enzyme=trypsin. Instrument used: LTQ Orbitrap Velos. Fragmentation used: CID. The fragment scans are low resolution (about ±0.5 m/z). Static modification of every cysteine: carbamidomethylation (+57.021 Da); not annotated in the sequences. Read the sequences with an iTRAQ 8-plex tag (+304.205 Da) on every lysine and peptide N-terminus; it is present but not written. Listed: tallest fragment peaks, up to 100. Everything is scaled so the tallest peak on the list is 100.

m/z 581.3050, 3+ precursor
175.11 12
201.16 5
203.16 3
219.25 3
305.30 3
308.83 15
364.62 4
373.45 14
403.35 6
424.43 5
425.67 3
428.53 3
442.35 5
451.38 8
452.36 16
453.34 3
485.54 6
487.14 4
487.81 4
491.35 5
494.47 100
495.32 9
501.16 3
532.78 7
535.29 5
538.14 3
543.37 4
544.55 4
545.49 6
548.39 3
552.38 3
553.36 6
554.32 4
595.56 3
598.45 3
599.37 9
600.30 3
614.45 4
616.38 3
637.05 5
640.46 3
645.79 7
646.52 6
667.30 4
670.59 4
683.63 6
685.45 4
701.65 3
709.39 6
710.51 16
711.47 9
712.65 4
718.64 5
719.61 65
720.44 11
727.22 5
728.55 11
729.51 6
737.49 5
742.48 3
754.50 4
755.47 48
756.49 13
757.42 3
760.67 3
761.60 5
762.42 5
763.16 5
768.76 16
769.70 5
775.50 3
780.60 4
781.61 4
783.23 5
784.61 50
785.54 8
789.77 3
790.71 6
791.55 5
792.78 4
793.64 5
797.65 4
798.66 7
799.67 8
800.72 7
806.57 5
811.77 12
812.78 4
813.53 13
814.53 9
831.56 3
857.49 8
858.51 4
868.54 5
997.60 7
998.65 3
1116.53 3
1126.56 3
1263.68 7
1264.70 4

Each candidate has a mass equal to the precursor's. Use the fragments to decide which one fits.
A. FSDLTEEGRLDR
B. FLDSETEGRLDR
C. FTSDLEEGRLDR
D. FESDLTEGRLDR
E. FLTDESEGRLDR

C.

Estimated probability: 99%
Fragment matches: 175.11 -> y1 | 308.83 -> y5^2 | 373.45 -> y6^2 | 403.35 -> y3 | 452.36 -> b1 | 453.34 -> b1 M+1 | 494.47 -> y8^2 | 553.36 -> b2 | 599.37 -> y5-NH3 | 600.30 -> y5-NH3 M+1 | 616.38 -> y5 | 640.46 -> b3 | 755.47 -> b4 | 756.49 -> b4 M+1 | 784.61 -> b11^2 | 868.54 -> b5 | 997.60 -> b6 | 998.65 -> b6 M+1 | 1126.56 -> b7